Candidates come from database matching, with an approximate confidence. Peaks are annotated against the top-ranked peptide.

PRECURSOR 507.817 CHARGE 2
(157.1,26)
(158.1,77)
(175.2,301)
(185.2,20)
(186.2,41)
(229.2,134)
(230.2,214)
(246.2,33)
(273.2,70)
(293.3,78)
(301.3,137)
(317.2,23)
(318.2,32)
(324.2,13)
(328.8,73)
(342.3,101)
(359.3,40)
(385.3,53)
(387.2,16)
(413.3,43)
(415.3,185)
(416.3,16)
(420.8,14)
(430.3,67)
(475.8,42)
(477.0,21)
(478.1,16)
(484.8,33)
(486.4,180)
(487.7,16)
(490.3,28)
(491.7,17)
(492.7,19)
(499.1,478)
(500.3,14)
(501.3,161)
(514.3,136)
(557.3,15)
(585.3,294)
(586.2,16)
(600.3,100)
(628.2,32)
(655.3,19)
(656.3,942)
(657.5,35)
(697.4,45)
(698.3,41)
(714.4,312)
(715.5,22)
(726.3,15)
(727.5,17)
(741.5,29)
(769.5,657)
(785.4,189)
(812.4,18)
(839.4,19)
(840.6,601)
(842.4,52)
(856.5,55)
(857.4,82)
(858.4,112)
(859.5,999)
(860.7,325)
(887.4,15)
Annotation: y1 175.2; y2 246.2; y3 359.3; y4 430.3; y5 501.3; y6 600.3; y7 714.4; b1 301.3; b2 415.3; b3 514.3; b4 585.3; b5 656.3; b6 769.5; b7 840.6; y1-18 157.1; y1-17 158.1; y2-17 229.2; y3-17 342.3; y4-17 413.3; y7-17 697.4; a1 273.2; a3 486.4; a6 741.5; precursor-18(2+) 499.1; b2+i 416.3; b4+i 586.2; b5+i 657.5; y7+i 715.5
Peptide: [+229.1629]-ANVAALAR
Probability correct: 99%
Mods: a TMT 6/10/11-plex tag on the N-terminus
Formula: C41[13C]4H80N13[15N]O12
Share of listed intensity explained: 65%
Bonds covered: 7 of 7
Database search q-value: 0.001
From protein: Highly reducing polyketide synthase sdnO (PAPYR_8743, A0ABQ8UFG9)
Location: 516-523
Organism: Paratrimastix pyriformis
Order not shown by the fragments: none

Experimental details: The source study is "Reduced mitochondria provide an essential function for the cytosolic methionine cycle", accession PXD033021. Biological source: Paratrimastix pyriformis. Proteolysis was carried out with trypsin. Measured on Orbitrap Fusion (CID). Expect fragment mass errors of up to 0.5 m/z.